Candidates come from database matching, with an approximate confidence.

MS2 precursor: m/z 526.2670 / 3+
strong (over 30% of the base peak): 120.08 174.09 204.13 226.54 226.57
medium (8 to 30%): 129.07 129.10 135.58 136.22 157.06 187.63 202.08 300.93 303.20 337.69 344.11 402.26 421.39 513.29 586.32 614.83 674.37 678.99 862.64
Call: NSFGFGGHNASVVVGK
Chance of being right: 90%
Not ruled out: nothing close
Monoisotopic mass: 1575.7794 Da; Intensity explained: 39%; Organism: Fervidobacterium gondwanense; Precursor neutral mass: 1575.779 Da; Residues the ladder does not order: N1-S2, F5-V13, G15-K16
Peak identities: 120.08 -> imm F, 129.10 -> y1-H2O, 174.09 -> a2, 202.08 -> b2, 204.13 -> y2, 303.20 -> y3, 586.32 -> y12²⁺, 614.83 -> y13²⁺

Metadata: The sample was sourced from Fervidobacterium gondwanense DSM 13020. Proteins extracted by bead-beating, short SDS-PAGE migration, single band excised, cysteine alkylation, trypsin digestion; peptides analysed on Orbitrap Exploris 480 in data-dependent mode; spectral counting quantification. Sample details: strain: DSM 13020; genome: CP126501. Digest: trypsin. These spectra were measured on Orbitrap Exploris 480.